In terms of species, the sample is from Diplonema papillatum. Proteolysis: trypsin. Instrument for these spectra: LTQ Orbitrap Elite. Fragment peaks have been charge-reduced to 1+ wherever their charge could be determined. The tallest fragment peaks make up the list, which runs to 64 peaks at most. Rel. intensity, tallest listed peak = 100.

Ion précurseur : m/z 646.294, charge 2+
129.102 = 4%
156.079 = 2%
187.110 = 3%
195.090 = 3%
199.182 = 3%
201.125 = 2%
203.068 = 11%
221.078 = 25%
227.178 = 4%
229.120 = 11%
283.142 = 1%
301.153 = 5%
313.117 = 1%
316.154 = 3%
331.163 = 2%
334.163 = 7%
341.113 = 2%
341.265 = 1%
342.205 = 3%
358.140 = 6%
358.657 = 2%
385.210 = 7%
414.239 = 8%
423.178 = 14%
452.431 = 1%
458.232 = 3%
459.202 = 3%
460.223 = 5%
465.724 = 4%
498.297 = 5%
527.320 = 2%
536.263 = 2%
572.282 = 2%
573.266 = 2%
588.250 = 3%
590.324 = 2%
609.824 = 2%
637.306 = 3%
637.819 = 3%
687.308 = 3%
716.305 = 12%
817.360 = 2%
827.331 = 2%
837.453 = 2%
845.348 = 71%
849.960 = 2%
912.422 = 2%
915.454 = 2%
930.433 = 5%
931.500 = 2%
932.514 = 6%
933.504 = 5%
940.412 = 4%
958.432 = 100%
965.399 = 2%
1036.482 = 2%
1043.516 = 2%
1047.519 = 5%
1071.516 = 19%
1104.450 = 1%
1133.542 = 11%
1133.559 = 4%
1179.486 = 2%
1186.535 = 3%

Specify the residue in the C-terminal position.
S, serine.

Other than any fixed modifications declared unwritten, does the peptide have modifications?
None.

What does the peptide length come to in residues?
Number of residues: 12.

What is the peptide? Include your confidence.
1. GHYTEGAELIDS (confident)

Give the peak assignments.
- b(2), 195.090
- LI-CO internal, 199.182
- ID-CO internal, 201.125
- y(2)-H2O, 203.068
- y(2), 221.078
- LI internal, 227.178
- ID internal, 229.120
- y(3)-H2O, 316.154
- y(3), 334.163
- LID internal, 342.205
- b(7)++, 358.657
- b(8)++, 423.178
- b(4), 459.202
- b(10)++, 536.263
- b(5), 588.250
- b(7), 716.305
- b(8)-H2O, 827.331
- b(8), 845.348
- a(9), 930.433
- b(9), 958.432
- a(10), 1043.516
- b(10), 1071.516

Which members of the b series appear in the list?
b2, b4, b5, b7, b8, b9 and b10.

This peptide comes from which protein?
Tubulin beta chain (Btub, D9YM19), residues 97 to 108.

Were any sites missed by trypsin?
None were missed.

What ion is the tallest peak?
The m/z 958.432 peak is b(9), meaning the first 9 residues (GHYTEGAEL), charge 1+.